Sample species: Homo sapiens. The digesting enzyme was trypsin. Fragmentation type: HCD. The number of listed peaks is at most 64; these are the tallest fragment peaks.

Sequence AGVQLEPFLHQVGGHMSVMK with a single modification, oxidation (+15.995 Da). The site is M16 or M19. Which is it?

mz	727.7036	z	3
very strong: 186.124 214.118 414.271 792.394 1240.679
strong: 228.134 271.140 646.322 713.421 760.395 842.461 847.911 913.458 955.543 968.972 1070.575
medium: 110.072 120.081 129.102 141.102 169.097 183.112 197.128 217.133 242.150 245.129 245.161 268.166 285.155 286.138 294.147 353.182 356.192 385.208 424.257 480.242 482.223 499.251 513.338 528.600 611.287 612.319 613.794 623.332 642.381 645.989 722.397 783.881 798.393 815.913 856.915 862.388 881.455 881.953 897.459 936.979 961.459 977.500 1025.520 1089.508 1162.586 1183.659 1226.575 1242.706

So it is M19: AGVQLEPFLHQVGGHMSVM(ox)K. It is M19, and not M16, that fits y2 at 294.147 and y4 at 480.242.

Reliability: 0.99
Annotated peaks: 110.072 (H immonium), 120.081 (F immonium), 129.102 (y1-H2O), 214.118 (internal VGG), 228.134 (b3), 285.155 (internal GVQ), 294.147 (y2), 356.192 (b4), 480.242 (y4), 611.287 (y5), 613.794 (y11^2), 623.332 (internal PFLHQ), 722.397 (internal PFLHQV), 760.395 (y14-CH4SO^2), 783.881 (y14-NH3^2), 792.394 (y14^2), 798.393 (y8-CH4SO), 847.911 (y15-H2O^2), 856.915 (y15^2), 862.388 (y8), 881.455 (y16-CH4SO^2), 881.953 (y16-CH4SO^2 M+1), 897.459 (y9-CH4SO), 913.458 (y16^2), 961.459 (y9), 968.972 (y17-NH3^2), 1025.520 (y10-CH4SO), 1089.508 (y10), 1226.575 (y11)